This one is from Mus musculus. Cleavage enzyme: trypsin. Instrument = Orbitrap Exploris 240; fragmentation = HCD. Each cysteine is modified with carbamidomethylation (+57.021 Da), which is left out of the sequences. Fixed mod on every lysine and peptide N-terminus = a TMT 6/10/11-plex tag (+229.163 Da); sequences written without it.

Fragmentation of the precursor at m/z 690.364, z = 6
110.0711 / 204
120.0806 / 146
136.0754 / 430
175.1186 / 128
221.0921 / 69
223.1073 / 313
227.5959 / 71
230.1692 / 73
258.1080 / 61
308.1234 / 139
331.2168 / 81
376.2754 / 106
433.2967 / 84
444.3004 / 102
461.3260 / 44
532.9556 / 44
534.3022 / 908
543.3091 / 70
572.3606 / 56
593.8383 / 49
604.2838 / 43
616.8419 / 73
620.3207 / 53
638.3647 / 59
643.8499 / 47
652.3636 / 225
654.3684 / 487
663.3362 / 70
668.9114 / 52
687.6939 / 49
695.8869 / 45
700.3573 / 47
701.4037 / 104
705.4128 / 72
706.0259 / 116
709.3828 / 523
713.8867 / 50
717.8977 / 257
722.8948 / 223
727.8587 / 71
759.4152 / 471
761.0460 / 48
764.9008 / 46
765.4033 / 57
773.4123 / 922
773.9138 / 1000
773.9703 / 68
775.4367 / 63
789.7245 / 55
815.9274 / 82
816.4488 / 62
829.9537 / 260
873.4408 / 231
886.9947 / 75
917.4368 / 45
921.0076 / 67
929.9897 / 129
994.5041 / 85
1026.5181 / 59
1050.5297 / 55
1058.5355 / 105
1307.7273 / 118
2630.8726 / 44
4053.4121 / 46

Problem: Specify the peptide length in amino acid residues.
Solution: The peptide has 32 residues.

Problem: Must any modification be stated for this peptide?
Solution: The answer is no.

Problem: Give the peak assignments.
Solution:
175.12: y(1) +R
534.30: y(4) +PVY
1307.73: y(9)
654.37: y(9)²⁺
722.89: y(10)²⁺ +H
815.93: y(12)²⁺ +AD
873.44: y(13)²⁺ +D
929.99: y(14)²⁺ +L
620.32: y(14)³⁺
994.50: y(15)²⁺ +E
663.34: y(15)³⁺
1058.54: y(17)²⁺ +GA
706.03: y(17)³⁺
331.22: b(1) +T
444.30: b(2) +I
572.36: b(3) +Q
701.40: b(4) +E
543.31: b(7)²⁺ +LDR
616.84: b(8)²⁺ +F
652.36: b(9)²⁺ +A
709.38: b(10)²⁺ +N
773.41: b(11)²⁺ +Q
829.95: b(12)²⁺ +I
713.89: y(10)-H2O²⁺
643.85: b(9)-NH3²⁺
764.90: b(11)-NH3²⁺
921.01: b(14)-H2O²⁺
221.09: YG internal
258.11: QE internal
308.12: SYG internal
110.07: immonium H
120.08: immonium F
136.08: immonium Y
230.17: whole tag
765.40: b(11)-NH3²⁺ 13C
773.91: b(11)²⁺ 13C

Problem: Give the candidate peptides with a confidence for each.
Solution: TIQELDRFANQILSYGAELDADHPGFKDPVYR
Match probability: 0.99

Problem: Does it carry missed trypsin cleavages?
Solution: n = 2; after R7 and K27.

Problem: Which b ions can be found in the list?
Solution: b1, b2, b3, b4, b7, b8, b9, b10, b11 and b12.

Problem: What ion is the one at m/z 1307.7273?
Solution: The ion y(9) accounts for m/z 1307.7273: the last 9 residues (PGFKDPVYR), charge 1+.